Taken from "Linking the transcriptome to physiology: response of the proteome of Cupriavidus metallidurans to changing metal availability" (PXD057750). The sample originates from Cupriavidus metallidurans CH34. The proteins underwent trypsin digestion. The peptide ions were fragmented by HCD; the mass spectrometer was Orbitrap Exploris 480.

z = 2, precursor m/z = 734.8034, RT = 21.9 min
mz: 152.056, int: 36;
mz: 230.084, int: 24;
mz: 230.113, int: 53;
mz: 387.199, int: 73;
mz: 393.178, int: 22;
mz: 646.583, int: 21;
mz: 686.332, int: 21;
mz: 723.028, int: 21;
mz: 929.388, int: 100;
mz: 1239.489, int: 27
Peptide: TQYM[+15.9949]PDQSDPDR - strong
PTMs: oxidation on M4
Molecular formula: C59H89N17O25S
Backbone bonds with an ion: 4 of 11
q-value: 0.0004
Protein's organism: Cupriavidus metallidurans
Residues the ladder does not order: T1-Q2, P5-D9, P10-R12
Annotation: {"y(3)": 387.20, "y(8)": 929.39, "y(10)": 1239.49, "b(2)": 230.11, "b(3)": 393.18}